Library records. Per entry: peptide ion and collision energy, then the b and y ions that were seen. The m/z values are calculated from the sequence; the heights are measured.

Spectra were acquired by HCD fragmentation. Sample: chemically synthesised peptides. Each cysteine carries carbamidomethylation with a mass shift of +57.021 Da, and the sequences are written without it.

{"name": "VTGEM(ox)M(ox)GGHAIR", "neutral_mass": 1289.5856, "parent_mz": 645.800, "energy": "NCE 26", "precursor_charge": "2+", "m_z": [175.1190, 201.1234, 258.1448, 288.2030, 359.2401, 387.1874, 452.7100, 496.2990, 517.2313, 534.2228, 545.7421, 553.3205, 596.2659, 610.3420, 681.2582, 738.2797, 757.3774, 795.3011, 904.4128, 932.3600, 1003.3972, 1033.4553, 1090.4768, 1116.4812, 1191.5245], "intensity": [21, 16, 1, 10, 14, 7, 16, 7, 8, 3, 100, 4, 84, 18, 3, 1, 11, 1, 10, 4, 4, 1, 14, 7, 1], "assignment": ["y1", "b2", "b3", "y2", "y3", "b4", "y8 2+", "y4", "y9 2+", "b5", "y10 2+", "y5", "y11 2+", "y6", "b6", "b7", "y7", "b8", "y8", "b9", "b10", "y9", "y10", "b11", "y11"]}

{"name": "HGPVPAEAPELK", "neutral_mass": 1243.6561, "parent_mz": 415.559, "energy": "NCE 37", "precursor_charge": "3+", "m_z": [147.1128, 195.0876, 196.1080, 243.6497, 244.6344, 260.1969, 292.1404, 389.2395, 391.2088, 427.7346, 486.2922, 557.3293, 559.2987, 686.3719, 688.3413, 757.4091, 854.4618], "intensity": [14, 28, 1, 7, 3, 28, 3, 5, 100, 1, 34, 9, 11, 4, 5, 5, 1], "assignment": ["y1", "b2", "b4 2+", "y4 2+", "b5 2+", "y2", "b3", "y3", "b4", "y8 2+", "y4", "y5", "b6", "y6", "b7", "y7", "y8"]}

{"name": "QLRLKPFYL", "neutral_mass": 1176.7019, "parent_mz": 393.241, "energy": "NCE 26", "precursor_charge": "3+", "m_z": [132.1019, 295.1652, 368.7451, 398.2510, 442.2793, 468.7869, 511.3351, 523.8109, 525.3289, 539.2864, 639.4301, 883.5512], "intensity": [100, 22, 2, 5, 15, 5, 15, 22, 14, 4, 20, 2], "assignment": ["y1", "y2", "b6 2+", "b3", "b7 2+", "y7 2+", "b4", "b8 2+", "y8 2+", "y4", "b5", "b7"]}

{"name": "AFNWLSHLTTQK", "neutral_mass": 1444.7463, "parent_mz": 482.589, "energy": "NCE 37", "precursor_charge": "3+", "m_z": [147.1128, 219.1128, 275.1714, 333.1557, 364.2085, 376.2191, 407.7245, 464.2665, 477.2667, 557.3062, 586.2984, 590.3508, 650.3276, 727.4097, 814.4418, 927.5258], "intensity": [100, 39, 11, 5, 8, 26, 24, 9, 57, 13, 7, 35, 7, 23, 84, 46], "assignment": ["y1", "b2", "y2", "b3", "y6 2+", "y3", "y7 2+", "y8 2+", "y4", "y9 2+", "b10 2+", "y5", "b11 2+", "y6", "y7", "y8"]}

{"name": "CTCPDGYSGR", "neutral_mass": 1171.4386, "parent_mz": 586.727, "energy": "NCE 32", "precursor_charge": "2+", "m_z": [175.1190, 232.1404, 262.0856, 319.1725, 376.1721, 422.1162, 456.1874, 482.2358, 539.2573, 654.2842, 751.3369, 911.3676, 1012.4153], "intensity": [3, 3, 19, 6, 9, 11, 15, 3, 31, 9, 100, 38, 4], "assignment": ["y1", "y2", "b2", "y3", "y7 2+", "b3", "y8 2+", "y4", "y5", "y6", "y7", "y8", "y9"]}

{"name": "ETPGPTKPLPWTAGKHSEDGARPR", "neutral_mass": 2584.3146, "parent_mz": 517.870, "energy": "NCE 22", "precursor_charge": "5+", "m_z": [231.0975, 278.6693, 336.1828, 342.1688, 403.8743, 427.5533, 444.2201, 461.2359, 512.7496, 523.2623, 555.6132, 593.3079, 605.3078, 625.6589, 711.3672], "intensity": [25, 12, 2, 4, 2, 3, 3, 24, 7, 20, 100, 7, 3, 10, 7], "assignment": ["b2", "y5 2+", "y6 2+", "y9 3+", "y11 3+", "y12 3+", "y8 2+", "y13 3+", "y9 2+", "y14 3+", "y15 3+", "y16 3+", "y11 2+", "y17 3+", "b7"]}

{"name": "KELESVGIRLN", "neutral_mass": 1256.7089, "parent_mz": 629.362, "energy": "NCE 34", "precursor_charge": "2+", "m_z": [133.0608, 246.1448, 258.1448, 371.2289, 402.2459, 500.2715, 506.7929, 515.3300, 563.3350, 572.3515, 587.3035, 671.4199, 686.3719, 743.3934, 758.4519, 856.4775, 887.4945, 1000.5786, 1012.5786, 1129.6212], "intensity": [9, 4, 21, 18, 14, 10, 12, 9, 7, 61, 4, 26, 7, 4, 87, 3, 64, 100, 2, 62], "assignment": ["y1", "y2", "b2", "b3", "y3", "b4", "b9 2+", "y4", "b10 2+", "y5", "b5", "y6", "b6", "b7", "y7", "b8", "y8", "y9", "b9", "y10"]}